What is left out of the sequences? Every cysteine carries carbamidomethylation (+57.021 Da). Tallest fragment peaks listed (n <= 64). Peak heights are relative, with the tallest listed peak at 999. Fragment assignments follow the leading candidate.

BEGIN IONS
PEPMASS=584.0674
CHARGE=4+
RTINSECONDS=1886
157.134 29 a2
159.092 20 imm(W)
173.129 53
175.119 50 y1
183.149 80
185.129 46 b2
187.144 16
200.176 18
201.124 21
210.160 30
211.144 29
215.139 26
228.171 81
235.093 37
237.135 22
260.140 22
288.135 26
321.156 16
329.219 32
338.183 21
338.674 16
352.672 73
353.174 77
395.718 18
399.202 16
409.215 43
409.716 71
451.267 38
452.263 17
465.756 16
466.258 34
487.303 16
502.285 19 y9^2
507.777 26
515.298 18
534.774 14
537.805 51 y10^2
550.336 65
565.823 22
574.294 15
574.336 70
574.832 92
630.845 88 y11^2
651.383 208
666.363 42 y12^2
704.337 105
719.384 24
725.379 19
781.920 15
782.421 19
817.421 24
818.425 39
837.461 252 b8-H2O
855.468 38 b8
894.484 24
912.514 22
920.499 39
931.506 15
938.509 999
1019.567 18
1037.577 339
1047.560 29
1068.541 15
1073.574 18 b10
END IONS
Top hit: ALRLETGNFAWASEGVARKTR, probability 0.90
Formula: C102H165N33O30
Monoisotopic mass: 2332.2400 Da
Error: +0.2 ppm
Bond coverage: 7 of 20
Source protein: Small ribosomal subunit protein eS8 (RpS8, Q8MLY8)
Protein's organism: Drosophila melanogaster
Neutral mass: 2332.240 Da
Another precursor seems to contribute: KVTWTVLYR [z=2] - b2 228.171, b3 329.219, y2 338.183, y3 451.267, b4 515.298, y4 550.336, y5 651.383, y7 938.509, y8 1037.577

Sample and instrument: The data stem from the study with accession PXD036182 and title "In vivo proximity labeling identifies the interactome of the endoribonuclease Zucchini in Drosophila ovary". Species of origin: Drosophila melanogaster. Conditions of this sample: material: ovary; genotype: transgenic Zucchini-TurboID; treatment: bait: Zucchini-TurboID; extract: streptavidin-enriched biotinylated peptides. Proteins were subjected to digestion with trypsin. Data were collected with HCD fragmentation on Orbitrap Eclipse.